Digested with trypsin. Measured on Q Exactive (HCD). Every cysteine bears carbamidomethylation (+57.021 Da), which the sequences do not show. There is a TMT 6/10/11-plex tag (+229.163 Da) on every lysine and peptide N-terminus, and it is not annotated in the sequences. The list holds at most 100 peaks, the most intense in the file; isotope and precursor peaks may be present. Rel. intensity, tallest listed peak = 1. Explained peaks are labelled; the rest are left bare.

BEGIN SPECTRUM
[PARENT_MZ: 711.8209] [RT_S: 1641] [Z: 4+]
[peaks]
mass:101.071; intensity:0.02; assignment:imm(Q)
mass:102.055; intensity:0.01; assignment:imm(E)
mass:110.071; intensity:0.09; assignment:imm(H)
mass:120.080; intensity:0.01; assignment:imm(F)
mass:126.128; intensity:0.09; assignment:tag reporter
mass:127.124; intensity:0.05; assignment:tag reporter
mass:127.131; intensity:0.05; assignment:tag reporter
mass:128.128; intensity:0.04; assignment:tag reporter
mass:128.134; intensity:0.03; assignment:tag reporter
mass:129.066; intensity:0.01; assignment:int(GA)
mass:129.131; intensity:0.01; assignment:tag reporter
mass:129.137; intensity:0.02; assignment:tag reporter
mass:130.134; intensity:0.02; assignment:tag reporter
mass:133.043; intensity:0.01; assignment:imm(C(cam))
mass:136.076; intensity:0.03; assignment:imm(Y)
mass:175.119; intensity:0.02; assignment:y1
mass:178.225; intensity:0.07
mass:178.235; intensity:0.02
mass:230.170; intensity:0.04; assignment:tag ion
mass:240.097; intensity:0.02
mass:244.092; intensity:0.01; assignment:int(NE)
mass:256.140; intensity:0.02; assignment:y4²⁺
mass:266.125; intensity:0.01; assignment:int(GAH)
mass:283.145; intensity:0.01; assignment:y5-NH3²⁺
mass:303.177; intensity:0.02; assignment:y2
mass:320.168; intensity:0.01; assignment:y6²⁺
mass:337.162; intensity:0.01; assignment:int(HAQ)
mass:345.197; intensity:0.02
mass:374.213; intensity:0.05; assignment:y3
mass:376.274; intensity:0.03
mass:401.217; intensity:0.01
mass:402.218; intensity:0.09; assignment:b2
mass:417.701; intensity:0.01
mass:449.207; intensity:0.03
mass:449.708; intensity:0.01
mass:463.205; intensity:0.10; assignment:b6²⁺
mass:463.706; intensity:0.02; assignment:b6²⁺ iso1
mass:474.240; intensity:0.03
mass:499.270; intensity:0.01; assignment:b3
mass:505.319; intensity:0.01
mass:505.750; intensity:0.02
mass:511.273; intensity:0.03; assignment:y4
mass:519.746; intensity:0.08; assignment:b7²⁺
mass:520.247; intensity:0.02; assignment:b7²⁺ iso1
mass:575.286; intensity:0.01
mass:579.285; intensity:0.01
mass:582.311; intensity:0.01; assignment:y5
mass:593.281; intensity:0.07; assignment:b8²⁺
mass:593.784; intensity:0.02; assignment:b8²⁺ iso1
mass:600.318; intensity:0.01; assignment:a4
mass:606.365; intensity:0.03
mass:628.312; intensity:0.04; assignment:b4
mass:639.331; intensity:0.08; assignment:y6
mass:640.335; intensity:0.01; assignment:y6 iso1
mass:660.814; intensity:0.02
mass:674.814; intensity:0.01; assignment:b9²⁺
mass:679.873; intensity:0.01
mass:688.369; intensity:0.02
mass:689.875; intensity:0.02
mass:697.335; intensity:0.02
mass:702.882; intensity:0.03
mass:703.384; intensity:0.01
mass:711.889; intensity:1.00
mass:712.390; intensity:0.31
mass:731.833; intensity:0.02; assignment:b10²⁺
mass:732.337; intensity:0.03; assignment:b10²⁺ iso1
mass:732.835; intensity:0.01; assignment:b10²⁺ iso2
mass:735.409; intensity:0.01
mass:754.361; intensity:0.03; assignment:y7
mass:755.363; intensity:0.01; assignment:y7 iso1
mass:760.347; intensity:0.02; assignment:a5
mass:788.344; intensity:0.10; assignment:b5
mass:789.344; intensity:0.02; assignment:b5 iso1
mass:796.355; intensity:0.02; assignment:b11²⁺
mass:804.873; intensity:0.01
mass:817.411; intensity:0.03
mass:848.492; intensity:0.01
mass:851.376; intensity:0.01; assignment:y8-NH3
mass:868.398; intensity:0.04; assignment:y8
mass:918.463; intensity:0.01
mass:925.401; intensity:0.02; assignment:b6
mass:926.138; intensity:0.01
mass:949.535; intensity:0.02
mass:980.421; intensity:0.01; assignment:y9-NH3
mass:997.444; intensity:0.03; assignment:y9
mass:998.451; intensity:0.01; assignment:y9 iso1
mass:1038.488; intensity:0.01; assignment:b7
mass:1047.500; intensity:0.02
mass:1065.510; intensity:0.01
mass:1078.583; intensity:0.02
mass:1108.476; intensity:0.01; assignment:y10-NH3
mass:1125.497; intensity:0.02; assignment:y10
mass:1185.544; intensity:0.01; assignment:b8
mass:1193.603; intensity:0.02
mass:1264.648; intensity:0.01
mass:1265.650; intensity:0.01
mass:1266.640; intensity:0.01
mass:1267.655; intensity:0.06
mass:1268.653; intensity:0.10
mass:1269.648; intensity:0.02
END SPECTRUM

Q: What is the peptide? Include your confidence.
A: GDPECHLFYNEQQENDGAHAQR (99%)
Probably co-isolated: DETLETEK/2 at m/z 711.89, with y1 376.274, b2 474.240, y2 505.319, b3 575.286, y3 606.365, b4 688.369, y4 735.409, b5 817.411, y5 848.492, b6 918.463, y6 949.535, b7 1047.500, y7 1078.583